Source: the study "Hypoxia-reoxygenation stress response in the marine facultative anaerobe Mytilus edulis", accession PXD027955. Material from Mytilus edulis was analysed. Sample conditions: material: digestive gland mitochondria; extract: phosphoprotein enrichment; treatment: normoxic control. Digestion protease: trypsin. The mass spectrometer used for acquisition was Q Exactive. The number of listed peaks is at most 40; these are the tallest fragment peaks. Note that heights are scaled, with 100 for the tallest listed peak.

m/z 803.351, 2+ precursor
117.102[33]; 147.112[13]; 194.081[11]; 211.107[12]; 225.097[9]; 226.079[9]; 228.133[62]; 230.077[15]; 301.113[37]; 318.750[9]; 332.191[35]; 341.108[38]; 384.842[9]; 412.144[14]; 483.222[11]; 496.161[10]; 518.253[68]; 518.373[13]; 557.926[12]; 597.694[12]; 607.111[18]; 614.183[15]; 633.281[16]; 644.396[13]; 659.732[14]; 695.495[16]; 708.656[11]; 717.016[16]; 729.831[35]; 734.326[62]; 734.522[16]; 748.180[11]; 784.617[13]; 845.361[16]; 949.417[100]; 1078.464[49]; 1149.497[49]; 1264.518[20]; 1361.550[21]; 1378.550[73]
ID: VQNDAESQTDGENAK (near certain)
Molecular formula: C62H100N20O30
Explained intensity: 64%
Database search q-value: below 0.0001
From protein: Nitric oxide synthase 1 (MEDL_64768, A0A8S3VI22)
Location: 182-196
Precursor neutral mass: 1604.687 Da
Marked peaks:
147.112: y1
211.107: b2-NH3
228.133: b2
230.077: int ND
301.113: int NDA
332.191: y3
518.253: y5
633.281: y6
734.326: y7
845.361: y8-NH3
949.417: y9
1078.464: y10
1149.497: y11
1264.518: y12
1361.550: y13-NH3
1378.550: y13